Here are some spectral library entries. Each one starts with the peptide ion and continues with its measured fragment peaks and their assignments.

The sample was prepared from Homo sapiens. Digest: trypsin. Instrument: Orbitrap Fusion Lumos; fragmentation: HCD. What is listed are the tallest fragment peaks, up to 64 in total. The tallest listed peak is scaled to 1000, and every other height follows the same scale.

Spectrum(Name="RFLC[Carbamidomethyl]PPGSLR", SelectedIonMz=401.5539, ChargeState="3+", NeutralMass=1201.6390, ions=[
    (129.103,47),
    (131.082,37),
    (133.044,264,"Imm-C(cam)"),
    (136.076,54),
    (143.118,94),
    (154.160,33),
    (155.082,38,"internal PG"),
    (155.093,111),
    (157.109,47,"y(1)-H2O"),
    (158.093,60,"y(1)-NH3"),
    (159.077,67),
    (171.077,85),
    (173.129,41),
    (175.120,280,"y(1)"),
    (178.234,47),
    (242.114,83,"internal PGS"),
    (253.076,33),
    (259.156,69),
    (265.159,119,"y(5)(2+)"),
    (270.145,97),
    (271.177,50,"y(2)-NH3"),
    (276.183,60,"a(2)"),
    (287.151,52,"b(2)-NH3"),
    (288.203,39,"y(2)"),
    (297.181,41),
    (304.178,242,"b(2)"),
    (313.686,91,"y(6)(2+)"),
    (327.203,43),
    (355.198,35,"internal PGSL"),
    (375.237,55,"y(3)"),
    (387.161,31),
    (389.267,323,"a(3)"),
    (417.262,531,"b(3)"),
    (418.997,56),
    (432.258,322,"y(4)"),
    (434.289,367),
    (444.776,65),
    (456.258,51),
    (458.773,32),
    (460.304,39),
    (467.287,92),
    (469.284,36),
    (486.284,330),
    (511.301,41,"y(5)-H2O"),
    (512.284,104,"y(5)-NH3"),
    (518.195,49),
    (529.311,1000,"y(5)"),
    (532.272,44),
    (546.190,77),
    (549.299,332,"a(4)"),
    (573.282,36),
    (577.294,417,"b(4)"),
    (608.353,39,"y(6)-H2O"),
    (609.338,41,"y(6)-NH3"),
    (626.364,289,"y(6)"),
    (638.397,43),
    (658.369,42),
    (666.392,92),
    (751.485,272),
    (779.481,355),
    (820.519,36),
    (921.592,65),
    (933.567,109),
    (949.587,56)
])
Confidence in the match: 0.99

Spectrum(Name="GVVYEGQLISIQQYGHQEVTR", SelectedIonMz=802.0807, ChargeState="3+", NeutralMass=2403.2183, ions=[
    (120.081,158),
    (129.103,521,"a(2)"),
    (130.065,221),
    (136.076,703,"Imm-Y"),
    (157.098,492,"b(2)"),
    (159.092,559),
    (169.061,117),
    (171.077,174),
    (172.072,109),
    (173.129,152,"internal IS-CO"),
    (175.119,452,"y(1)"),
    (178.232,172),
    (186.088,463,"internal GQ"),
    (201.123,119,"internal IS"),
    (211.145,250),
    (232.141,141),
    (235.144,381,"internal VY-CO"),
    (240.135,109),
    (242.150,151,"internal QL"),
    (256.166,523,"b(3)"),
    (263.139,169,"internal VY"),
    (265.119,245,"internal YE-CO"),
    (276.167,169,"y(2)"),
    (280.113,130),
    (293.114,373,"internal YE"),
    (297.120,292,"internal EGQ-H2O"),
    (297.156,118),
    (299.172,355,"internal GQL"),
    (315.130,303,"internal EGQ"),
    (350.134,162,"internal YEG"),
    (368.193,112),
    (375.236,188,"y(3)"),
    (392.171,361),
    (410.205,123),
    (428.215,151,"internal EGQL"),
    (478.194,141,"internal YEGQ"),
    (504.279,198,"y(4)"),
    (505.256,1000),
    (614.302,136,"y(10)-H2O(2+)"),
    (614.791,316,"y(10)-NH3(2+)"),
    (618.340,137),
    (632.338,307,"y(5)"),
    (675.362,280),
    (723.362,316,"y(12)(2+)"),
    (769.398,246,"y(6)"),
    (779.902,220,"y(13)(2+)"),
    (789.408,114),
    (826.419,792,"y(7)"),
    (829.399,129),
    (836.445,123,"y(14)(2+)"),
    (846.427,181),
    (928.986,130,"y(16)(2+)"),
    (989.482,703,"y(8)"),
    (992.518,190),
    (1100.519,131,"y(9)-NH3"),
    (1117.542,525,"y(9)"),
    (1130.931,256),
    (1175.612,126),
    (1228.578,249,"y(10)-NH3"),
    (1245.600,761,"y(10)"),
    (1358.685,269,"y(11)"),
    (1445.715,895,"y(12)"),
    (1558.803,216,"y(13)"),
    (1559.805,233,"y(13)+i")
])
Confidence in the match: 0.99

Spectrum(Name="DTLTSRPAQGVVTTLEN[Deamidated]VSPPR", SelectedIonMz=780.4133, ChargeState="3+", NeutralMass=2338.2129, ions=[
    (120.081,347),
    (129.103,277),
    (130.087,102),
    (133.043,143),
    (136.076,299),
    (143.082,99),
    (147.113,161),
    (155.082,181),
    (159.092,125),
    (171.077,278),
    (173.128,84,"internal VT-CO"),
    (175.119,368,"y(1)"),
    (177.103,97),
    (178.236,238),
    (181.097,88),
    (185.092,174,"internal SP"),
    (187.144,124,"internal TL-CO"),
    (189.087,86,"a(2)"),
    (195.077,84),
    (199.072,89,"b(2)-H2O"),
    (201.124,141,"internal VT"),
    (215.140,166,"internal TL"),
    (217.082,208,"b(2)"),
    (226.118,86),
    (250.119,103),
    (255.146,121,"y(2)-NH3"),
    (266.150,102,"internal VSP-H2O"),
    (272.173,230,"y(2)"),
    (278.114,102),
    (284.160,124,"internal VSP"),
    (312.154,147,"b(3)-H2O"),
    (329.129,139),
    (329.194,104),
    (352.199,213,"y(3)-NH3"),
    (369.225,516,"y(3)"),
    (394.245,85),
    (456.257,578,"y(4)"),
    (514.263,378,"b(10)(2+)"),
    (549.800,164),
    (555.326,974,"y(5)"),
    (563.798,259,"b(11)(2+)"),
    (613.332,112,"b(12)(2+)"),
    (670.354,904,"y(6)"),
    (674.349,233,"b(6)"),
    (698.361,135),
    (769.434,99),
    (799.397,1000,"y(7)"),
    (842.445,86,"b(8)"),
    (875.481,98),
    (912.481,465,"y(8)"),
    (958.514,123),
    (970.492,248,"b(9)"),
    (1005.539,140,"y(19)(2+)"),
    (1013.529,375,"y(9)"),
    (1027.519,618,"b(10)"),
    (1062.579,125),
    (1073.542,234),
    (1098.594,235,"a(11)"),
    (1114.577,546,"y(10)"),
    (1117.565,229),
    (1126.588,642,"b(11)"),
    (1197.664,145,"a(12)"),
    (1213.646,248,"y(11)"),
    (1225.655,288,"b(12)")
])
Confidence in the match: 0.99

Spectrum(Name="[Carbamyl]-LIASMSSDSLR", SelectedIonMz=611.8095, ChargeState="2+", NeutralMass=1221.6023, ions=[
    (120.081,1000),
    (129.103,934,"a(1)"),
    (130.065,158),
    (136.076,700),
    (141.103,212),
    (143.118,385),
    (147.113,251),
    (155.082,170),
    (157.097,533,"b(1)"),
    (157.134,251),
    (159.077,190),
    (159.092,448),
    (159.113,448),
    (169.097,169),
    (171.113,198),
    (173.129,158),
    (175.087,252),
    (175.119,823,"y(1)"),
    (178.233,328),
    (183.150,224),
    (185.129,267),
    (185.165,141),
    (187.072,166),
    (187.108,249),
    (197.129,157),
    (199.181,221),
    (201.124,260),
    (211.145,141),
    (212.103,142),
    (213.087,222),
    (227.176,141),
    (232.141,173),
    (233.165,142),
    (235.108,161),
    (237.124,219),
    (239.095,179),
    (254.150,215),
    (270.182,570,"b(2)"),
    (284.126,140),
    (286.139,140),
    (288.203,145,"y(2)"),
    (299.062,169),
    (300.156,166),
    (341.218,187,"b(3)"),
    (355.071,479),
    (356.071,520),
    (357.067,290),
    (375.235,291,"y(3)"),
    (385.257,139),
    (404.197,169),
    (410.241,179,"b(4)-H2O"),
    (505.259,146),
    (577.296,181,"y(5)"),
    (624.300,189),
    (664.327,466,"y(6)"),
    (737.386,141),
    (795.366,378,"y(7)"),
    (882.401,880,"y(8)"),
    (909.493,167),
    (953.438,989,"y(9)"),
    (980.440,138),
    (1022.576,145),
    (1036.533,143),
    (1066.521,202,"y(10)")
])
Confidence in the match: 0.90